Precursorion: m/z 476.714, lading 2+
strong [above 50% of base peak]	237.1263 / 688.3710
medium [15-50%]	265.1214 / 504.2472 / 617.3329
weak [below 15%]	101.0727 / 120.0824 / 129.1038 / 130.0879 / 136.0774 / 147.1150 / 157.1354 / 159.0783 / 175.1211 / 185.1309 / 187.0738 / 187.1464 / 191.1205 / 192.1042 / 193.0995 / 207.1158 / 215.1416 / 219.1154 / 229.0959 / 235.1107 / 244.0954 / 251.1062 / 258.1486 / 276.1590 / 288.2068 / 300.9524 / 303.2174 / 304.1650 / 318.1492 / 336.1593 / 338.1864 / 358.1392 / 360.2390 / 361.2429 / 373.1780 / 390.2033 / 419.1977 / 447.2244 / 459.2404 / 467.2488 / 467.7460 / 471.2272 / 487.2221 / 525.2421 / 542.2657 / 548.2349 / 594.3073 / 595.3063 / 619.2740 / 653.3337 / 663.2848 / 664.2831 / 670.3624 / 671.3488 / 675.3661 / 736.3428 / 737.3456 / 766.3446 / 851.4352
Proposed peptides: {"DAFAEDER": "high, 90%"}
Theoretical neutral mass: 951.3934 Da
Cleavages seen: 6 of 7
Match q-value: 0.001
Source protein: Cell division protein FtsZ (ftsZ, A0AB35FYJ2)
Residues: 387-394
Taxon: Leuconostoc gelidum
Stretches of unproven order: E5-D6
Marked peaks:
Imm-F: 120.0824
a2: 159.0783
y1: 175.1211
b2: 187.0738
y2: 304.1650
y7^2: 419.1977
y4: 548.2349
y5: 619.2740
y6: 766.3446
Probable co-eluting peptide: TYALGGNEK, 2+, precursor 476.75. Ions: y1 147.1150, b2 265.1214, y2 276.1590, b3 336.1593, y3 390.2033, y4 447.2244, y5 504.2472, y6 617.3329, y7 688.3710, y8 851.4352

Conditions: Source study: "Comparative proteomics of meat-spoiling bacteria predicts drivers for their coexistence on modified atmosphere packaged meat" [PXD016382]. Recorded for this sample: material: bacterial cells; medium: meat simulation medium; time: exponential growth phase. The digesting enzyme was trypsin. The mass spectrometer used was Q Exactive HF-X, with HCD as the fragmentation method.